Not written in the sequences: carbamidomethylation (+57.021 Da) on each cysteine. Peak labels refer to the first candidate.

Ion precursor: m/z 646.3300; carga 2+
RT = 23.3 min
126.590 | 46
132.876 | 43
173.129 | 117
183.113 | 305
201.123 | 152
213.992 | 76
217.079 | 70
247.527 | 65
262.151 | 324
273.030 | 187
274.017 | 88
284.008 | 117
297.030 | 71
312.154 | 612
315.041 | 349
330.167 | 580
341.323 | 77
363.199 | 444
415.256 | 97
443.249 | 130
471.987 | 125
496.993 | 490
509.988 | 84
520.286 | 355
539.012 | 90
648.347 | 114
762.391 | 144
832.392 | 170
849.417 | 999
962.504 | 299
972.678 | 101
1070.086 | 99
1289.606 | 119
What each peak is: 849.417: y_7, 312.154: b_3-H2O, 330.167: b_3, 363.199: y_3, 520.286: y_4, 262.151: y_2, 183.113: b_2-H2O, 962.504: y_8, 832.392: y_7-NH3, 201.123: b_2, 762.391: y_6, 443.249: b_4, 173.129: a_2, 648.347: y_5, 415.256: a_4
Candidate sequences:
1. LSELSNQR[+0.9840]TSR [85%]
2. LSELSNQ[+0.9840]RTSR [10%]
Modified residues: citrullination on R8 | Formula: C51H90N18O21 | Share of listed intensity explained: 68% | Cleavages seen: 8 of 10 | From protein: DNA-binding protein SMUBP-2 (IGHMBP2, P38935)

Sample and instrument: Organism(s): Homo sapiens. The enzyme used for digestion was trypsin. MS/MS fragmentation: HCD.